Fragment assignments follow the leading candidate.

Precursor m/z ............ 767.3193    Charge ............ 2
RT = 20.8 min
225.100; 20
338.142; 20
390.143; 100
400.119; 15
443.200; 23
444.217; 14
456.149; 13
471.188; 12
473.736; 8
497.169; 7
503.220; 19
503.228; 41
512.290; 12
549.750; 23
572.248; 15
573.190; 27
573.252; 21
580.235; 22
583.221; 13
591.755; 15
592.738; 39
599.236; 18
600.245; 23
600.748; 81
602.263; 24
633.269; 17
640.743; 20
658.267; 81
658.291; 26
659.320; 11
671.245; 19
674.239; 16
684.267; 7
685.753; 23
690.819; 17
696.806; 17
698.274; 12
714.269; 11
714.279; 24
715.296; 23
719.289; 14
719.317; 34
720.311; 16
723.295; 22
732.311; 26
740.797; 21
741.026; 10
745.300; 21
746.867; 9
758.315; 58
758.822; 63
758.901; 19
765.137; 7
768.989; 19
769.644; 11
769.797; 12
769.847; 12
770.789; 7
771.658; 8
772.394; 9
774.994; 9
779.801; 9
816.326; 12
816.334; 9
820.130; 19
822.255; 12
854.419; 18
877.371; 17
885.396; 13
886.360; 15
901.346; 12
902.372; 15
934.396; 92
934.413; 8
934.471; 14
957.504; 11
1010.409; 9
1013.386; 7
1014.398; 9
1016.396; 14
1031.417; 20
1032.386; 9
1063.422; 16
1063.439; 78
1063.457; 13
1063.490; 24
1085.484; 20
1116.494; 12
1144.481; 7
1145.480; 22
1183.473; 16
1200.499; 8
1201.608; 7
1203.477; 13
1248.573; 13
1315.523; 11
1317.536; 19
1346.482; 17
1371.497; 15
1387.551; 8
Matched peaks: 390.143 = y2 | 934.396 = y7 | 600.748 = y9^2+ | 658.267 = y10^2+ | 1063.439 = y8 | 758.822 = precursor-18^2+ isotope | 758.315 = precursor-18^2+ | 503.228 = y3 | 714.279 = b6 | 600.245 = b5 | 685.753 = b11-17^2+ | 723.295 = y11-17^2+ | 1031.417 = b9 | 1183.473 = y9-17 | 572.248 = a5 | 591.755 = y9-18^2+ | 902.372 = b8 | 1116.494 = a10 | 1315.523 = y10 | 1200.499 = y9 | 1013.386 = b9-18 | 1144.481 = b10
Candidate peptides: {"AFDHENTSELY(ph)K": "99%"}
Modifications: phosphorylation on Y11 | Theoretical neutral mass: 1532.6185 Da | From protein: Abnormal spindle-like microcephaly-associated protein (ASPM, Q8IZT6) | Position in protein: 1196-1207 | Observed mass: 1532.624 Da | Stretches of unproven order: A1-F2, T7-S8, Y11-K12

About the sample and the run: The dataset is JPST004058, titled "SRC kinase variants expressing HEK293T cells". The biological material was derived from Homo sapiens. The sample: strain: HEK293T; material: cell lysate; extract: TiO2 phosphopeptide enrichment. Cleavage enzyme: trypsin.